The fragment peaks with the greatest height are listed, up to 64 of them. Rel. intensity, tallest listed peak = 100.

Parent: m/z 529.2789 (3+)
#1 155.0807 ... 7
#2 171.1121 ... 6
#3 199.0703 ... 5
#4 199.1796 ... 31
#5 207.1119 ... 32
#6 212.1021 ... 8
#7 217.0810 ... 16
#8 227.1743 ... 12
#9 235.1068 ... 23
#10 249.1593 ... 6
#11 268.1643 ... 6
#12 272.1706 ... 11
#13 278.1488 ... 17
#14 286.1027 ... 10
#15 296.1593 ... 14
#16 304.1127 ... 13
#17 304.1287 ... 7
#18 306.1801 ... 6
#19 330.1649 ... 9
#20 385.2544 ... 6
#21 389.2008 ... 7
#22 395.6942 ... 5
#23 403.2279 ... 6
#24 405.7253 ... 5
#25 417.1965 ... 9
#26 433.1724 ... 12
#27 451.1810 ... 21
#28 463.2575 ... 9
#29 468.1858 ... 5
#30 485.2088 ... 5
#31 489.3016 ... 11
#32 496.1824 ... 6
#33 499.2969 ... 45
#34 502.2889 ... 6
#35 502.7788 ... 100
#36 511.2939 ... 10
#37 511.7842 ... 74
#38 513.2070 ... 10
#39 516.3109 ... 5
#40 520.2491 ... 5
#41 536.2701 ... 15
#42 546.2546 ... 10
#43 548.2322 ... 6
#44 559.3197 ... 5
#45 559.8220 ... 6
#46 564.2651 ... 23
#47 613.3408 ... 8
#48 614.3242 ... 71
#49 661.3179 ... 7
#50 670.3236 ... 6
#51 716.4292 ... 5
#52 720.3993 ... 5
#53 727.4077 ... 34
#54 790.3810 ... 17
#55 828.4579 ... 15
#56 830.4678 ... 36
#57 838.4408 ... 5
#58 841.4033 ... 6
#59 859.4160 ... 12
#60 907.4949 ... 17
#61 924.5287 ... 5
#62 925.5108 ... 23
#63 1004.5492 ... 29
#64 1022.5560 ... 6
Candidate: FSSEIPPTLN(deam)NLPR
Match probability: 98%
Could also be: none found
PTMs: deamidation on N10; Monoisotopic mass: 1584.8148 Da; Precursor mass error: +0.1 ppm; Explained intensity: 74%; Bonds covered: 10 of 13; Order not shown by the fragments: F1-S2, S3-E4, P13-R14
Identified fragments: 502.7788 [y9-H2O++]; 511.7842 [y9++]; 614.3242 [y5]; 499.2969 [y4]; 727.4077 [y6]; 207.1119 [a2]; 1004.5492 [y9-H2O]; 925.5108 [y8]; 235.1068 [b2]; 564.2651 [b5]; 451.1810 [b4]; 278.1488 [PPT-H2O internal]; 907.4949 [y8-H2O]; 217.0810 [SE internal]; 828.4579 [y7]; 536.2701 [a5]; 296.1593 [PPT internal]; 304.1127 [SSE internal]; 859.4160 [b8]; 433.1724 [b4-H2O]; 272.1706 [y2]; 286.1027 [SSE-H2O internal]; 546.2546 [b5-H2O]; 330.1649 [SEI internal]; 417.1965 [SSEI internal]; 463.2575 [y8++]; 661.3179 [b6]; 304.1287 [b3-H2O]; 385.2544 [y3]; 559.8220 [y10-H2O++ iso1]; 1022.5560 [y9]; 841.4033 [b8-H2O]; 199.0703 [SE-H2O internal]; 559.3197 [y10-H2O++]; 405.7253 [y7-H2O++]

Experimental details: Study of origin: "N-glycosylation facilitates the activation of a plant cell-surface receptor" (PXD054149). Sample from Arabidopsis thaliana. Sample conditions: material: seedlings, MIK2-HA gel band; genotype: 35S::MIK2-HA overexpression; time: 2 weeks; medium: 1/2 MS plates; extract: anti-HA immunoprecipitation, in-gel trypsin digest. Protease for the digest: trypsin. Mass spectrometer Orbitrap Fusion Lumos, fragmentation HCD.